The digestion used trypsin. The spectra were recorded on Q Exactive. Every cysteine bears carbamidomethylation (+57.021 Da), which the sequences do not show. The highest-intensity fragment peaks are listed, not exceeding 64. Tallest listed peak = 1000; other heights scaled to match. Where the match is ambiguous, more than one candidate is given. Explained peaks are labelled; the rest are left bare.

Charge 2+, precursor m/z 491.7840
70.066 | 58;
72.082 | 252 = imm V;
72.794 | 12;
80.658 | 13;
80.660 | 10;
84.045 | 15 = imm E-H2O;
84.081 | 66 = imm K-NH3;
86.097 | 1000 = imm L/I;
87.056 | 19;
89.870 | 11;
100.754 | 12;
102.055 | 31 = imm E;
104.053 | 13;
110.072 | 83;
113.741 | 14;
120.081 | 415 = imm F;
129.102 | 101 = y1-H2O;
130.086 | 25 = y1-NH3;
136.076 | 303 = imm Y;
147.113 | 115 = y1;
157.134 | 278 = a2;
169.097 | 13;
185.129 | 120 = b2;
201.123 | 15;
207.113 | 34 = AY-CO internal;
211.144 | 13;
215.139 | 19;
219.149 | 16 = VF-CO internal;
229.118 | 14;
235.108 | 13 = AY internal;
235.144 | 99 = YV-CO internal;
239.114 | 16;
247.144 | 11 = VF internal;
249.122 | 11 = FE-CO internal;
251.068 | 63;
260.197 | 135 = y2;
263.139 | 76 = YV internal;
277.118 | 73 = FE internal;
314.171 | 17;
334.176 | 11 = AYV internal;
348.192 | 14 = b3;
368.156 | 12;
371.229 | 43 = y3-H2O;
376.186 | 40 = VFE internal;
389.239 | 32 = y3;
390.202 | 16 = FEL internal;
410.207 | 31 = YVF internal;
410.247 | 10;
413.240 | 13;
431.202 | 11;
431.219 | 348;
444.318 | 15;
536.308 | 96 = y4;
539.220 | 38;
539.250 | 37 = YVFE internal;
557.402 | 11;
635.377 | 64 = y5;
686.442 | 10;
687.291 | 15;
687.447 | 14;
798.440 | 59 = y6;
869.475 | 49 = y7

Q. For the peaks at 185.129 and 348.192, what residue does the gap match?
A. The peaks are 163.063 apart, matching tyrosine (Y) with residue mass 163.063.

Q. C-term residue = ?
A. The residue is lysine (K).

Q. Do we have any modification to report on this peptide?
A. No, nothing to report.

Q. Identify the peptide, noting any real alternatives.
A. LAYVFELK 0.99

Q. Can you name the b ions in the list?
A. b2 and b3.

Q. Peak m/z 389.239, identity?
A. m/z 389.239: y3, the last 3 residues (ELK), charge 1+.

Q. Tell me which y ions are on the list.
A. y1, y2, y3, y4, y5, y6 and y7.